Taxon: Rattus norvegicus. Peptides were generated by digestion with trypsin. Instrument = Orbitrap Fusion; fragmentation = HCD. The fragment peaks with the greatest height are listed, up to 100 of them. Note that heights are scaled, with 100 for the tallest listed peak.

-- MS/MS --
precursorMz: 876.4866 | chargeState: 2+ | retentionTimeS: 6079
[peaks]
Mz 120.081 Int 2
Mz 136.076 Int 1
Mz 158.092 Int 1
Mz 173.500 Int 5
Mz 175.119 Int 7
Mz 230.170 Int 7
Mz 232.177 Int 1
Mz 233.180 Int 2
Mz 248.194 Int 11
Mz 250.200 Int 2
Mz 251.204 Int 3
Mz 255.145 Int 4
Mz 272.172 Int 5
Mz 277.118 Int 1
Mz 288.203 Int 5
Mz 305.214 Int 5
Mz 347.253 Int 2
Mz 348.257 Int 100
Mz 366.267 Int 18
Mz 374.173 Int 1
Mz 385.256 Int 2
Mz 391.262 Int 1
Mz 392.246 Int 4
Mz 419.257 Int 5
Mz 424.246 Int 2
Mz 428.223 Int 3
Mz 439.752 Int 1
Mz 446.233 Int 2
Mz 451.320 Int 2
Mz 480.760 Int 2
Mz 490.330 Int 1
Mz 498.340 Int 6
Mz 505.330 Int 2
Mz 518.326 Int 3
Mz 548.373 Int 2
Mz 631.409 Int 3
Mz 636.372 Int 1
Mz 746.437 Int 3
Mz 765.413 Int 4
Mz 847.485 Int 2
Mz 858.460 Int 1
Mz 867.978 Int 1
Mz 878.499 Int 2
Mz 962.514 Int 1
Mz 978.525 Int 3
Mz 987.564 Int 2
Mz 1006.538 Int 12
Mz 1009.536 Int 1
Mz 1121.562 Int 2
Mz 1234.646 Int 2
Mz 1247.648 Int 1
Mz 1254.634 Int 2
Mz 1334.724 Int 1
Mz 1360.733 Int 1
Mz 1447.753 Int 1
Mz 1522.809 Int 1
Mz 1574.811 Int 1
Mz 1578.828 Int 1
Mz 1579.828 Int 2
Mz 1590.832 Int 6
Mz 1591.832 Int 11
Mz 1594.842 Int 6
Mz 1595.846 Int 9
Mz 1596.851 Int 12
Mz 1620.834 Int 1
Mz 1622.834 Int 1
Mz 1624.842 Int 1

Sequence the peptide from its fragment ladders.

In neutral form, the 2+ precursor at m/z 876.4866 has a mass of 1750.959 Da.

Start at 19.018 (water plus a proton) and follow the y series from the C-terminus:
y1 175.119: +156.101 = R
y2 272.172: +97.053 = P
y3 385.256: +113.084 = L/I
y4 498.340: +113.084 = L/I
y(n) 1006.538: +508.198 = residues not identified by this step
y(n) 1121.562: +115.024 = D
y(n) 1234.646: +113.084 = L/I
The gap from the last y ion to the whole peptide (MH+) is 517.32, which corresponds to a gap that fits G + R, or N + V, after taking off the terminal +304.21 (order open)

The b series goes from the N-terminus, and its starting value is a proton (1.007):
b1 419.257: +418.250 = N with the terminal +304.21
b2 518.326: +99.069 = V
b3 631.409: +113.083 = L/I
b4 746.437: +115.028 = D
b5 847.485: +101.048 = T
b6 978.525: +131.040 = M
b8 1254.634: +276.109 = a gap that fits E + F (order open)

So far the sequence reads (+304.21)-NVLDTM[276.109 Da]LLPR, with masses in place of the unread parts. L stands for leucine or isoleucine, which have the same mass.

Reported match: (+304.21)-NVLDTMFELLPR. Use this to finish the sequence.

FE weighs 276.111, for the gap of 276.109.
Its calculated mass is 1750.961 Da, and the precursor gives 1750.959.

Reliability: 99%
What each peak is: 175.12 y1 +R | 272.17 y2 +P | 385.26 y3 +L | 498.34 y4 +L | 1006.54 y8 | 1121.56 y9 +D | 1234.65 y10 +L | 419.26 b1 +(+304.21)-N | 518.33 b2 +V | 631.41 b3 +L | 746.44 b4 +D | 847.49 b5 +T | 978.53 b6 +M | 1254.63 b8 +FE | 158.09 y1-NH3 | 255.15 y2-NH3 | 391.26 a1 | 490.33 a2 | 867.98 prec-NH3^2 | 120.08 imm. F | 305.21 cleaved tag